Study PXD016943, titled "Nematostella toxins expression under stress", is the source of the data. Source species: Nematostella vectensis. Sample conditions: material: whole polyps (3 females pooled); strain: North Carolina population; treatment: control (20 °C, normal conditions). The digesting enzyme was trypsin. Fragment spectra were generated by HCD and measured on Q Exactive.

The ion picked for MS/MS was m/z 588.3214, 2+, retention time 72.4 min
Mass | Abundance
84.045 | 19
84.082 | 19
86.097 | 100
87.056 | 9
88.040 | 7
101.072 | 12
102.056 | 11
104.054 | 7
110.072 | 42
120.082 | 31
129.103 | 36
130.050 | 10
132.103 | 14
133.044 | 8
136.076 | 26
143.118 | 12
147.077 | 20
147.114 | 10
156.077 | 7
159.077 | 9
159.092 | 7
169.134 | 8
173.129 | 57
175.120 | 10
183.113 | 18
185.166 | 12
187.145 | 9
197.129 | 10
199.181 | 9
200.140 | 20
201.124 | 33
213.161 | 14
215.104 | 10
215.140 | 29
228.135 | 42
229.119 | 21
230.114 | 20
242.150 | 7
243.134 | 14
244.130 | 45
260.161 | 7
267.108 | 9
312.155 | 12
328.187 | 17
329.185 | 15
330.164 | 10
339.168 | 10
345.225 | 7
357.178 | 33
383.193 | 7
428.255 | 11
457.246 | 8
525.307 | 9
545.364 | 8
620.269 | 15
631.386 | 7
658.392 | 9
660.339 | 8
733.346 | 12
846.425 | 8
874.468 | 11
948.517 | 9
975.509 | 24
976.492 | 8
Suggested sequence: SITSEAELVAR
Assignment confidence: 98%
PTMs: none; Monoisotopic mass: 1174.6194 Da; Precursor error: +7.5 ppm; Intensity explained: 28%; Source protein: Rab GTPase-activating protein 1 (NEMVEDRAFT_v1g192360, A7SQA7); Neutral mass: 1174.628 Da; Order taken from the database: S1-I2, S4-E5, A6-L8, V9-A10
Peak annotations: 84.05 [Imm-E-H2O], 86.10 [Imm-L/I], 102.06 [Imm-E], 173.13 [a2], 175.12 [y1], 183.11 [b2-H2O], 201.12 [b2], 345.23 [y3], 658.39 [y6], 874.47 [y8], 975.51 [y9]